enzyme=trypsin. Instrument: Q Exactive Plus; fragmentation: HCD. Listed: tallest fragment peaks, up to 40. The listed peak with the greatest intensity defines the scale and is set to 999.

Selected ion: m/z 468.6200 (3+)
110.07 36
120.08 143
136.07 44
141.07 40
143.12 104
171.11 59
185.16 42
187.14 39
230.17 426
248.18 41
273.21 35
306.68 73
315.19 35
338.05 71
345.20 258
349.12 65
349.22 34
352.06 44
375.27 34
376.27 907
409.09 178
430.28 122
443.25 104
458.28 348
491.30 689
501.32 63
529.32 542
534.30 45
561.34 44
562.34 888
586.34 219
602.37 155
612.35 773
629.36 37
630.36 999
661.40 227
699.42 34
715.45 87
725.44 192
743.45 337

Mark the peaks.
376.27 y1 +K(tmt) | 491.30 y2 +D | 562.34 y3 +A | 661.40 y4 +V | 345.20 b1 +(tmt)-D | 458.28 b2 +I | 529.32 b3 +A | 630.36 b4 +T | 743.45 b5 +I | 612.35 b4-H2O | 725.44 b5-H2O | 430.28 a2 | 501.32 a3 | 602.37 a4 | 715.45 a5 | 143.12 internal-VA-CO | 171.11 internal-VA | 230.17 cleaved tag

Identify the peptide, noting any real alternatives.
(tmt)-DIATIVADK(tmt)
Confidence: 0.99